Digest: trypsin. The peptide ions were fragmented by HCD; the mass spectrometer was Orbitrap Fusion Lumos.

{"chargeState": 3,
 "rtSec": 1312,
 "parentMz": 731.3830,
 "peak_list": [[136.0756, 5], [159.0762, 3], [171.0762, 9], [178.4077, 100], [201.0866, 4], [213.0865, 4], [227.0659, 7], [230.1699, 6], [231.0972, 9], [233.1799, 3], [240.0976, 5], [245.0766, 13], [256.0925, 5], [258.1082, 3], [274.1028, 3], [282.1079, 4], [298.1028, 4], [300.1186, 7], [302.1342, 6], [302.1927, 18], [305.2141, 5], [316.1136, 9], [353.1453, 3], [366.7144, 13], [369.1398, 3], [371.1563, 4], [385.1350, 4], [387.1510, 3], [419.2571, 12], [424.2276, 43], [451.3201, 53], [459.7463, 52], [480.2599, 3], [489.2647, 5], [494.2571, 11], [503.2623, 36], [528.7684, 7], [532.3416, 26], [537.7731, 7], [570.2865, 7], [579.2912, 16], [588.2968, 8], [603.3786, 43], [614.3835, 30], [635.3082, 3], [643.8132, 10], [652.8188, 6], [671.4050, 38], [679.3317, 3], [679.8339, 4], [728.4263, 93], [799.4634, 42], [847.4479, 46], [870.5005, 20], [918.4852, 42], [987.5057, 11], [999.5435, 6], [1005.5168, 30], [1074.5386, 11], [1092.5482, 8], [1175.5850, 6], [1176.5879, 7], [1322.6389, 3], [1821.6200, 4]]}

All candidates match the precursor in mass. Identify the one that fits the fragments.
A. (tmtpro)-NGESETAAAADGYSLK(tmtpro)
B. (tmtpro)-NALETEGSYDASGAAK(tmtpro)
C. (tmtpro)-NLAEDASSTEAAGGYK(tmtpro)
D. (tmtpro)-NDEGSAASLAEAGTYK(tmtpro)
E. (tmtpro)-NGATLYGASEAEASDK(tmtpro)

C. Series b and y, matched ions: 2 for A, 3 for B, 15 for C, 3 for D and 2 for E.

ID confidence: very strong, 99%
Peak identities:
136.08 → imm Y
159.08 → int(AS)
201.09 → int(AE)
213.09 → int(TE-H2O)
227.07 → int(ED-H2O)
231.10 → int(TE)
245.08 → int(ED)
256.09 → int(DAS-H2O)
274.10 → int(DAS)
298.10 → int(AED-H2O)
302.13 → int(TEA)
305.21 → intact tag
316.11 → int(AED)
387.15 → int(AEDA)
419.26 → b1
451.32 → y1
532.34 → b2
603.38 → b3
614.38 → y2
671.41 → y3
728.43 → y4
799.46 → y5
847.45 → b5
870.50 → y6
918.49 → b6
987.51 → b7-H2O
999.54 → y7
1005.52 → b7
1074.54 → b8-H2O
1092.55 → b8
1175.59 → b9-H2O
1176.59 → b9-H2O isotope
1322.64 → b10